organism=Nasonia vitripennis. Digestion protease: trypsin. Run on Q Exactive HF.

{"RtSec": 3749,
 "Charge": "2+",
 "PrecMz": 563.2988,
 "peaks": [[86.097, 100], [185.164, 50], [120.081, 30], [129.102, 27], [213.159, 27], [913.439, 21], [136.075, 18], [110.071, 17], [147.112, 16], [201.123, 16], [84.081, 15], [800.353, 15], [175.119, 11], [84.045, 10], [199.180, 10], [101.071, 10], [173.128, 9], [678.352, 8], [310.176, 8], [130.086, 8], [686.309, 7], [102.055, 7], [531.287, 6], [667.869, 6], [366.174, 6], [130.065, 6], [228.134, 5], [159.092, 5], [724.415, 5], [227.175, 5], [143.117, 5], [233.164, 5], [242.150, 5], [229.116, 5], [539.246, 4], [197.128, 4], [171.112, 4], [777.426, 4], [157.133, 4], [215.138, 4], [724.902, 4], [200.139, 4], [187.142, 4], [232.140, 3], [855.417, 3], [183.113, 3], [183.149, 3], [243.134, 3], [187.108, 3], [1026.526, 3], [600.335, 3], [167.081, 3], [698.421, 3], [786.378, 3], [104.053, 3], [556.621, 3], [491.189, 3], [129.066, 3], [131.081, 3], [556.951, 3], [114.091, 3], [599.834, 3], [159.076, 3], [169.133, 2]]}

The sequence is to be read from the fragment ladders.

The precursor at m/z 563.2988, charge 2+, has a neutral mass of 1124.583 Da.

Take water plus a proton (19.018) as the start and read the y series from the C-terminus:
y1 147.112: +128.094 = K
y2 310.176: +163.064 = Y
y4 539.246: +229.070 = maybe D + N; order not shown
y5 686.309: +147.063 = F
y6 800.353: +114.044 = N
y7 913.439: +113.086 = L/I
y8 1026.526: +113.087 = L/I
Subtract the last y ion from the whole peptide (MH+): 99.06 = V

The steps fix VLLNF<gap 229.070>YK, where a mass stands for residues that they leave open. Read L as L or I.

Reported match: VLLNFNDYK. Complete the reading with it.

229.070 Da is ND, whose residues add up to 229.070.
Whole peptide: calculated 1124.587 Da, measured 1124.583.

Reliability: 99%
Ions assigned: y1 147.112; y2 310.176; y4 539.246; y5 686.309; y6 800.353; y7 913.439; y8 1026.526; b2 213.159; y1-H2O 129.102; y1-NH3 130.086; a2 185.164; int(LL-CO) 199.180; int(LN-CO) 200.139; int(LL) 227.175; int(LN) 228.134; int(NFND) 491.189; imm K-NH3 84.081; imm L/I 86.097; imm F 120.081; imm Y 136.075